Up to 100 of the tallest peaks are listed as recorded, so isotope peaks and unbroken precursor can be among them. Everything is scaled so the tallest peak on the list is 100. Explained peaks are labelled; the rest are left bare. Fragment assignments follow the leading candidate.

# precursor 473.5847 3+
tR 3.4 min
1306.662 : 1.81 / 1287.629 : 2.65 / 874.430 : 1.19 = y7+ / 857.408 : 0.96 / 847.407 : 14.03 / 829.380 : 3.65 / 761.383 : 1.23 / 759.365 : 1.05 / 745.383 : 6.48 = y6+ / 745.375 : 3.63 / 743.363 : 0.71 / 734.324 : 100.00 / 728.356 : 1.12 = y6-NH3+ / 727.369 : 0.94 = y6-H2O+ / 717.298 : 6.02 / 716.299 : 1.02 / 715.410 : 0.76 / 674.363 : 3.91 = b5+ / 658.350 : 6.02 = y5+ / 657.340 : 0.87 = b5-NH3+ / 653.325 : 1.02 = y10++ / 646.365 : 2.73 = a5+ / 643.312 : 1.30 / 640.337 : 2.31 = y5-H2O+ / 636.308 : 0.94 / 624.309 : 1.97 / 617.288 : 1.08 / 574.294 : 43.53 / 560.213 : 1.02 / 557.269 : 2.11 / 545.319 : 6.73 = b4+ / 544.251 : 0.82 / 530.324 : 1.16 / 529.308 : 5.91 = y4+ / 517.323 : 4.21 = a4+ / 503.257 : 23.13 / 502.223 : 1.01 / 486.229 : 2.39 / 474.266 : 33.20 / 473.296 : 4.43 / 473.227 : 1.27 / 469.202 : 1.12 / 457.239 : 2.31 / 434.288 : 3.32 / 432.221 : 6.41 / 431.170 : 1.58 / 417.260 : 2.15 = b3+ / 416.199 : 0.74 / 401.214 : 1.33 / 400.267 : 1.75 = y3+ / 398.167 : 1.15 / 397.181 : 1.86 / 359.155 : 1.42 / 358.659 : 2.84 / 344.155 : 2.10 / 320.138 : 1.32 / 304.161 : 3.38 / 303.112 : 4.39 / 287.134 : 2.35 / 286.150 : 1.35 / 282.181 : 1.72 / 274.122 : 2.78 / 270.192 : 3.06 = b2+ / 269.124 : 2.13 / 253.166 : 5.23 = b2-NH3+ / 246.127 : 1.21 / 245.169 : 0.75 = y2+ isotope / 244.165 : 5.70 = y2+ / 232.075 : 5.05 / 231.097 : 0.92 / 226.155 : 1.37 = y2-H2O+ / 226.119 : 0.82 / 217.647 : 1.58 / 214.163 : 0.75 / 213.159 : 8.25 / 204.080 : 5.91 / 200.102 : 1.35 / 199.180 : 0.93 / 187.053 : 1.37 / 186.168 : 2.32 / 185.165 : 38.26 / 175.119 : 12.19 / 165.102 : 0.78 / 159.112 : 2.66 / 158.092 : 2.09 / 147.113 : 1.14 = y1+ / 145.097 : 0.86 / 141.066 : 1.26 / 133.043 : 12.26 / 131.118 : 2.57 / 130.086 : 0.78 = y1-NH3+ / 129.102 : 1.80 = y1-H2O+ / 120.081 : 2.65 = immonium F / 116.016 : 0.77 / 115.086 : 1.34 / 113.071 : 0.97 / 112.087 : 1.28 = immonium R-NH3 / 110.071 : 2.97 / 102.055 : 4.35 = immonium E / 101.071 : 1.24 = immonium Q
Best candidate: IRFQESEERPK
Probability correct: 90%
PTMs: none
Explained intensity: 16%
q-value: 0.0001
Measured neutral mass: 1417.732 Da

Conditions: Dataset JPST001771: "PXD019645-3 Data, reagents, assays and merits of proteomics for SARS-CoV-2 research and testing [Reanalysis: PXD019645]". Sample details: material: cells. The peptides result from digestion with trypsin. Measurements were performed with Orbitrap Fusion Lumos as the instrument.